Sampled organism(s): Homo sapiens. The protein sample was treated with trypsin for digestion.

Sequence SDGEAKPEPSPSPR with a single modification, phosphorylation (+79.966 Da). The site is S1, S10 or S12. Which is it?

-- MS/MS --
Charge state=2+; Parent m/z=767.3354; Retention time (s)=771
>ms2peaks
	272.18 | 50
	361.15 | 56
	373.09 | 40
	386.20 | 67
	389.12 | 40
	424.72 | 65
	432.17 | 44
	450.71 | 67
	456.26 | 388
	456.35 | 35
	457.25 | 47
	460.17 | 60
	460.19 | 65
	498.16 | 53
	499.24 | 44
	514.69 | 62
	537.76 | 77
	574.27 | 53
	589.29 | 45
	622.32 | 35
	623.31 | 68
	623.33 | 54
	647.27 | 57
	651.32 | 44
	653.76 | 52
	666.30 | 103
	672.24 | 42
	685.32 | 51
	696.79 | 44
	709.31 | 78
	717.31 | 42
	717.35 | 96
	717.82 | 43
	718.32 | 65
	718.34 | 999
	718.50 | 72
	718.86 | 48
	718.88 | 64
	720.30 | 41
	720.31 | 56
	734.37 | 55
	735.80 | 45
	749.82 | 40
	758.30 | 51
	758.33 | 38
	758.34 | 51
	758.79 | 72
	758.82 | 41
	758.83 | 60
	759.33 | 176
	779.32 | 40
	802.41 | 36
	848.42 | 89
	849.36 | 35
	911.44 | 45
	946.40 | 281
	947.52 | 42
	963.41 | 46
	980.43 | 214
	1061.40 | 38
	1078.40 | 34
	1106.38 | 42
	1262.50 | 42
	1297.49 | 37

The evidence from y4 at 456.26 and b10 at 1078.40 fits S10 and not S12. On the basis of y9++ at 537.76, y12++ at 666.30 and y8 at 946.40, the site that fits is S10, not S1. Site assignment: S10 (SDGEAKPEPS[+79.9663]PSPR).

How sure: 98%
What each peak is: y2 at 272.18, y4 at 456.26, y6 at 720.31, y7 at 849.36, y8 at 946.40, y9++ at 537.76, y12++ at 666.30, b4 at 389.12, b5 at 460.17, b7 at 685.32, b10 at 1078.40, b12 at 1262.50, y6-H3PO4 at 622.32, y8-H3PO4 at 848.42, y8-H3PO4++ at 424.72, b10-H3PO4 at 980.43, b10-NH3 at 1061.40, a5 at 432.17, parent-H3PO4++ at 718.34, parent-H2O++ at 758.33, parent-NH3++ at 758.82